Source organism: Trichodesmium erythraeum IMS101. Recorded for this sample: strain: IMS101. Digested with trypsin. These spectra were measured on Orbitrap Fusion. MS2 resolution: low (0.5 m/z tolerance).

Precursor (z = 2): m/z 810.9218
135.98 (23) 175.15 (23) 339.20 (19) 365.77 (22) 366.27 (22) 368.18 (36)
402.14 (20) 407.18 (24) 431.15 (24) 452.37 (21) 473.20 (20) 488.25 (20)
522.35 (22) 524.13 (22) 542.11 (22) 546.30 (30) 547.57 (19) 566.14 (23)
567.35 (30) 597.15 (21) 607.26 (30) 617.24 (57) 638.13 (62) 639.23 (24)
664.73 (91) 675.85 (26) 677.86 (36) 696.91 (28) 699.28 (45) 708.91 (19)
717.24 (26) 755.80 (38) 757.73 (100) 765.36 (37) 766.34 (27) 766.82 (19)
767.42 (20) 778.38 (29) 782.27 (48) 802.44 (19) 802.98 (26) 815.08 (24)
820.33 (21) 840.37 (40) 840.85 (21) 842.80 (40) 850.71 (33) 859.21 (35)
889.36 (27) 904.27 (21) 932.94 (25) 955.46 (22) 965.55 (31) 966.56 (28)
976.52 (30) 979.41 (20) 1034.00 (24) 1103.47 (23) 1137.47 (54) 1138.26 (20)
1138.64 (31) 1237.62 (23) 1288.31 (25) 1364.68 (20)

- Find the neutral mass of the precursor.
  Neutral mass: 1619.829 Da; formula: (m/z − 1.00728) × 2.

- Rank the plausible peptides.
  {"QQQVGDTVTYVINR": "very high, 99%"}

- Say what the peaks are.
  - 175.15: y(1) +R
- 402.14: y(3) +IN
- 765.36: y(6) +TYV
- 965.55: y(8) +TV
- 1137.47: y(10) +GD
- 1364.68: y(12) +QV
- 368.18: b(3)-NH3
- 524.13: b(5)-NH3
- 1103.47: b(10)-NH3
- 135.98: imm(Y)

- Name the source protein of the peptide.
  5-amino-6-(D-ribitylamino)uracil--L-tyrosine 4-hydroxyphenyl transferase (cofH, Q113H3), residues 64 to 77.